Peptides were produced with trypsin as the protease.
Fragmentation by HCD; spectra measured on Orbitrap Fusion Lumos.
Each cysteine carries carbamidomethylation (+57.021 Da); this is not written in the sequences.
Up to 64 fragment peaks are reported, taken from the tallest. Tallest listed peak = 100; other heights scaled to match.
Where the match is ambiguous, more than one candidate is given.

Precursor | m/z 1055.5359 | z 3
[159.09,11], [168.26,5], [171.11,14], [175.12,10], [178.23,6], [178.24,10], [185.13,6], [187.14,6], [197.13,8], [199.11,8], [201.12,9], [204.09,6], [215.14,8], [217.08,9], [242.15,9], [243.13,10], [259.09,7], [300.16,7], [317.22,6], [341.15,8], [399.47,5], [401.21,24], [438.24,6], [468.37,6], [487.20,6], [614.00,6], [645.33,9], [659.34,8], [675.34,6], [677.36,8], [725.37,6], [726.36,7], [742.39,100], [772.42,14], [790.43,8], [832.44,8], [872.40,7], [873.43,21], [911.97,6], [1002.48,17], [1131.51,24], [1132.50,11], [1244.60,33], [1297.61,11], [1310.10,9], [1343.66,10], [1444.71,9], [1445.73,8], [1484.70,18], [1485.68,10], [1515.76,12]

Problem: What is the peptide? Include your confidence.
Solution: {"AVEYLTLSSVASTDVLATVLEEMPPFPER": "90%"}

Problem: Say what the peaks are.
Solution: b(2) at 171.11; y(1) at 175.12; int(LA) at 185.13; int(LT-CO) at 187.14; int(LT-H2O) at 197.13; int(LS) at 201.12; int(LT) at 215.14; int(TD) at 217.08; int(LE) at 243.13; int(EE) at 259.09; b(3) at 300.16; y(3) at 401.21; y(5) at 645.33; b(6)-H2O at 659.34; b(6) at 677.36; y(6)-NH3 at 725.37; y(6) at 742.39; b(7)-H2O at 772.42; b(7) at 790.43; y(7) at 873.43; y(8) at 1002.48; y(9) at 1131.51; y(10) at 1244.60; y(11) at 1343.66; y(12) at 1444.71; y(13) at 1515.76

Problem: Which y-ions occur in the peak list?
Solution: y1, y3, y5, y6, y7, y8, y9, y10, y11, y12 and y13.

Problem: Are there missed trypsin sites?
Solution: It has none.

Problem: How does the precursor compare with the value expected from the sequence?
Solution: Taking 1055.5406 as the calculated m/z, the error equals -4.4 ppm.

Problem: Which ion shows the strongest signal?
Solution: m/z 742.39, ion y(6), the last 6 residues (PPFPER), charge 1+.